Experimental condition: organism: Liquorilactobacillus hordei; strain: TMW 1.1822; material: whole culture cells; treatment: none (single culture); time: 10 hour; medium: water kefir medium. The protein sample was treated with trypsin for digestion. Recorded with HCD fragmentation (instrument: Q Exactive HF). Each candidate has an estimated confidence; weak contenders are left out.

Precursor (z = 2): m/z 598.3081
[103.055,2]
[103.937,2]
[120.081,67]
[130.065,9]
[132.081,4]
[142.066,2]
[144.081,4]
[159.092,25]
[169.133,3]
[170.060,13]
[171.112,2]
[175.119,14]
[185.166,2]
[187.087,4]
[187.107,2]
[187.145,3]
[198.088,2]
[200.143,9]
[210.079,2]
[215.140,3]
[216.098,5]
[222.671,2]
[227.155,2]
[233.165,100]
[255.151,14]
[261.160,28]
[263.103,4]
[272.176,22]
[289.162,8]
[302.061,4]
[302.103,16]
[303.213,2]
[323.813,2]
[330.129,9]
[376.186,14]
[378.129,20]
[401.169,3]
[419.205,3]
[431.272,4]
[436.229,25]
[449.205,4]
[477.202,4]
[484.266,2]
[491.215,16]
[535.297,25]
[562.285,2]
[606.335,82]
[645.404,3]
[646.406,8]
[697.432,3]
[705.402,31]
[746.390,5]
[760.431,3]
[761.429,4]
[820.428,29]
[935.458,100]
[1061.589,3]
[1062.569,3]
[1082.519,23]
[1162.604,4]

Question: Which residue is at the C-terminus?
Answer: R = arginine.

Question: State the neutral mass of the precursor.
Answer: 1194.602 Da. Working: subtract the proton mass 1.00728 from the m/z, then multiply by 2.

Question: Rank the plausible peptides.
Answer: {"LFDDVAVFNR": 0.99}

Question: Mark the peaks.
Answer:
y1: 175.119
y2: 289.162
y3: 436.229
y4: 535.297
y5: 606.335
y6: 705.402
y7: 820.428
y8: 935.458
y9: 1082.519
b2: 261.160
b3: 376.186
b4: 491.215
y3-NH3: 419.205
a2: 233.165
internal-VA: 171.112
internal-FD: 263.103
internal-DDV: 330.129
internal-FDD: 378.129
internal-DDVA: 401.169
imm. F: 120.081

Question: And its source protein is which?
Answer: Pyruvate oxidase (BSQ50_00690, A0A3S6QYD7, Liquorilactobacillus nagelii), residues 122 to 131; it is shared, with other genes numbering 1.